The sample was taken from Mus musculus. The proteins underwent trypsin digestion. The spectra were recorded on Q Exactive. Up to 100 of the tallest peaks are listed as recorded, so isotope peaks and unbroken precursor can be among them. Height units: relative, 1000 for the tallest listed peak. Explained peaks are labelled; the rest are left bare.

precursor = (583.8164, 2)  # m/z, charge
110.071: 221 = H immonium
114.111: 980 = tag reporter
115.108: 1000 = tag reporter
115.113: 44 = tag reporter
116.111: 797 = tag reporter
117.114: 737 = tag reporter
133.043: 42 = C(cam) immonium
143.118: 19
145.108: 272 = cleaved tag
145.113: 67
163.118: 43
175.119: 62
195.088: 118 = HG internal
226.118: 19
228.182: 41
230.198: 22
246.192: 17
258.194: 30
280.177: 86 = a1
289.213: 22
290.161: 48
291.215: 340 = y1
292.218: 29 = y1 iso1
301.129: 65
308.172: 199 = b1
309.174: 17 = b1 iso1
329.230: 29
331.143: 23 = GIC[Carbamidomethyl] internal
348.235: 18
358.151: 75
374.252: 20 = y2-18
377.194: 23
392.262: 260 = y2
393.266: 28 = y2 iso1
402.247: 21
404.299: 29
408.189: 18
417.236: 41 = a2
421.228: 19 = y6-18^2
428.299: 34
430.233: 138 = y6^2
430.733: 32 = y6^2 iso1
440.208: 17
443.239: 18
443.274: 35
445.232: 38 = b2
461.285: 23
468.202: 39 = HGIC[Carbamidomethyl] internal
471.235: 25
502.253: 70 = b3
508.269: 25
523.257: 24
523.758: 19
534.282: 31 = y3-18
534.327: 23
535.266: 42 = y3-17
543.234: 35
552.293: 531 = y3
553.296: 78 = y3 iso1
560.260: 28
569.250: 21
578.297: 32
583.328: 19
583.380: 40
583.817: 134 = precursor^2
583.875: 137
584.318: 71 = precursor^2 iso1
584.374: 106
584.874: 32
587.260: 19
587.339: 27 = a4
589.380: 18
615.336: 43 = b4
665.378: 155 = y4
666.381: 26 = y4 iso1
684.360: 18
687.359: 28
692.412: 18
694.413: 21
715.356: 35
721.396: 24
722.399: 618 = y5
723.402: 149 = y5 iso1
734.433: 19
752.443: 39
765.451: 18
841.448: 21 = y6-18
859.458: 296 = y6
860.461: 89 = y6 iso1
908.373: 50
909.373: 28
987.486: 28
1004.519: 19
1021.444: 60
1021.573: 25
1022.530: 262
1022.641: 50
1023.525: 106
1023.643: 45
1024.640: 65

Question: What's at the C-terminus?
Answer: Lysine, symbol K.

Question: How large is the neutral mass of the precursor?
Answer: In daltons, 1165.618, from (m/z − 1.00728) × 2.

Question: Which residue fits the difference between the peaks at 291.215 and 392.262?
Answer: That is a gap of 101.047, so it matches threonine (T) (residue mass 101.048).

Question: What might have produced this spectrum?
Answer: [iTRAQ4plex]-YHGIC[Carbamidomethyl]TK[iTRAQ4plex] [confident, 99%]

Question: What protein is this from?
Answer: Serine protease inhibitor Kazal-type 11 (Spink11, Q09TK7), residues 81 to 87.

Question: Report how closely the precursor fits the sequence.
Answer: Taking 583.8152 as the calculated m/z, the error equals +2.1 ppm.

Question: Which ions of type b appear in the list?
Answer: b1, b2, b3 and b4.

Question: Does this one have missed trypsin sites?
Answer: None.